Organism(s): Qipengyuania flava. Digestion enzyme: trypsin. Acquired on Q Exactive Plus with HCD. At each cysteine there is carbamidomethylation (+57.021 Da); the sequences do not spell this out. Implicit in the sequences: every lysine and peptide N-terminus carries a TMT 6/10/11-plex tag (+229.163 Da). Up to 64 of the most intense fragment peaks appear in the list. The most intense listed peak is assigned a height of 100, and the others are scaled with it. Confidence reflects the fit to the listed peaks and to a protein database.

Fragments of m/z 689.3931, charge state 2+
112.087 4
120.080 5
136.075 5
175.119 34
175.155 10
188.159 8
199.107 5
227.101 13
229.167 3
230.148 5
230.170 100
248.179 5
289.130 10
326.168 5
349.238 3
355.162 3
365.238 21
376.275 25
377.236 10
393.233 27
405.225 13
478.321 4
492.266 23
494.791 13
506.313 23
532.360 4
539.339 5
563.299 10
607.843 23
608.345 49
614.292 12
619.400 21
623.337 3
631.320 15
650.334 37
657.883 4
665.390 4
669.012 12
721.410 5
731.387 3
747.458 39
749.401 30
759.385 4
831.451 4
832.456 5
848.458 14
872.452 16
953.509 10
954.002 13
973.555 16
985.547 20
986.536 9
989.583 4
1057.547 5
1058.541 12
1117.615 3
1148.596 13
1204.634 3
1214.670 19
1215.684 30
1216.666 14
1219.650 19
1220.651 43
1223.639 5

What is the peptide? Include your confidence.
1. YILQPEVMR [99%]

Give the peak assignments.
175.119	y1
405.225	y3
631.320	y5
759.385	y6
985.547	y8
393.233	b1
506.313	b2
619.400	b3
747.458	b4
973.555	b6
289.130	y2-NH3
614.292	y5-NH3
365.238	a1
478.321	a2
326.168	int. PEV
355.162	int. QPE
112.087	Imm-R-NH3
136.075	Imm-Y
230.170	tag ion

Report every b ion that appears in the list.
b1, b2, b3, b4 and b6.

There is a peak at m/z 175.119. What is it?
The annotation at m/z 175.119 is y1, which stands for the last residue (R), charge 1+.

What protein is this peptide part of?
UTP--glucose-1-phosphate uridylyltransferase (D0Y83_03940, A0A5P6N900), residues 214 to 222 (shared; other genes: 1).